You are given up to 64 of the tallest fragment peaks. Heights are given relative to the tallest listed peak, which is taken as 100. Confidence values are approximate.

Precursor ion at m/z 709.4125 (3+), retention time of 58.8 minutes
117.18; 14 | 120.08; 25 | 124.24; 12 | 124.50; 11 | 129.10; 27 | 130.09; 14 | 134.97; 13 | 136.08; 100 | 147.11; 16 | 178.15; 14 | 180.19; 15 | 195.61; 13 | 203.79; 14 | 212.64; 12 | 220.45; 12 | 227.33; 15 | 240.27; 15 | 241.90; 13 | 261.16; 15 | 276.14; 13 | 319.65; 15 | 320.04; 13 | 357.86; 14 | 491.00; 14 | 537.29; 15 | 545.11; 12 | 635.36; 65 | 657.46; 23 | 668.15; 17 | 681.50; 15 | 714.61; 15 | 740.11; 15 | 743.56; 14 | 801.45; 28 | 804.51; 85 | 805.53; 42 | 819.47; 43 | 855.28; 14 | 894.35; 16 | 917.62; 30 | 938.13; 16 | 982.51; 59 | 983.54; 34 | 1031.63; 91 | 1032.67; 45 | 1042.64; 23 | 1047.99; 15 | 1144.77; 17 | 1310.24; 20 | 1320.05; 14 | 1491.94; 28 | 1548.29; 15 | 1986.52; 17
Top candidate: KM(ox)IFVPSYINIFLRLQK (highly likely, 90%)
PTMs: oxidation on M2 | Elemental formula: C102H164N24O23S | Calculated monoisotopic mass: 2125.2122 Da | Bonds covered: 6 of 16
Assignments:
147.11 → y1
804.51 → y6
1031.63 → y8
276.14 → b2
635.36 → b5
982.51 → b8
129.10 → y1-H2O
130.09 → y1-NH3
120.08 → F immonium
136.08 → Y immonium

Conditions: The sample material stems from Homo sapiens. Peptides were generated by digestion with trypsin. The data were collected using HCD fragmentation.